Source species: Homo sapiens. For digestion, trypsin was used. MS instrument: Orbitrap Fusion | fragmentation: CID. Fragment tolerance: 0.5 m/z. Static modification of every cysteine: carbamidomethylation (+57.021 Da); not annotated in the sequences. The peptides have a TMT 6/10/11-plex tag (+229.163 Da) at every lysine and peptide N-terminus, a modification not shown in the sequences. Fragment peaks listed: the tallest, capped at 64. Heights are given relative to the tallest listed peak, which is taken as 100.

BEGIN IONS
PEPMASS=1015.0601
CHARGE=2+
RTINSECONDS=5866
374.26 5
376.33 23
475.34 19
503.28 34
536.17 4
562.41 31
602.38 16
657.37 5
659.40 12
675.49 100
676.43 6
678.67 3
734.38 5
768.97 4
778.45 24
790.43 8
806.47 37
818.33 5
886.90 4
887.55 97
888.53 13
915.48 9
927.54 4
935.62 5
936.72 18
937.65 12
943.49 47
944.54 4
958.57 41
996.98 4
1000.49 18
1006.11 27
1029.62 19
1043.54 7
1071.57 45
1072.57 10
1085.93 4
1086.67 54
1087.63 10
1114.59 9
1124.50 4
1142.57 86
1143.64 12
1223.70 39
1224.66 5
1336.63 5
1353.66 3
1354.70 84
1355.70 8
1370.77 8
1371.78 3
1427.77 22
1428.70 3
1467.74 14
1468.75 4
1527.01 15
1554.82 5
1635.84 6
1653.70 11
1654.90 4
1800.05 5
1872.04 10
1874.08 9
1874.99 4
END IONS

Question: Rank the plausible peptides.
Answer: GSEVGFHGAAPDISVK (confidence 99%)

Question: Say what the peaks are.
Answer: b2 = 374.26 | y1 = 376.33 | y2 = 475.34 | b3 = 503.28 | y3 = 562.41 | b4 = 602.38 | y4-H2O = 657.37 | b5 = 659.40 | y4 = 675.49 | y4 13C = 676.43 | b13^2 = 734.38 | a6 = 778.45 | y5 = 790.43 | b6 = 806.47 | y6 = 887.55 | y6 13C = 888.53 | a7 = 915.48 | b7 = 943.49 | b7 13C = 944.54 | y7 = 958.57 | b8 = 1000.49 | p-H2O^2 = 1006.11 | y8 = 1029.62 | a9 = 1043.54 | b9 = 1071.57 | b9 13C = 1072.57 | y9 = 1086.67 | y9 13C = 1087.63 | a10 = 1114.59 | b10-H2O = 1124.50 | b10 = 1142.57 | b10 13C = 1143.64 | y10 = 1223.70 | y10 13C = 1224.66 | b12-H2O = 1336.63 | y11-NH3 = 1353.66 | b12 = 1354.70 | b12 13C = 1355.70 | y11 = 1370.77 | y11 13C = 1371.78 | y12 = 1427.77 | y12 13C = 1428.70 | b13 = 1467.74 | b13 13C = 1468.75 | y13 = 1527.01 | b14 = 1554.82 | b15-H2O = 1635.84

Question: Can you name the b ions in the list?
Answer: b2, b3, b4, b5, b6, b7, b8, b9, b10, b12, b13 and b14.

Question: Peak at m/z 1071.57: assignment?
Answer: Peak at m/z 1071.57, assigned b9: the first 9 residues (GSEVGFHGA), charge 1+.

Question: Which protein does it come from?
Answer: Neuroblast differentiation-associated protein AHNAK (AHNAK, Q09666), residues 5529 to 5544.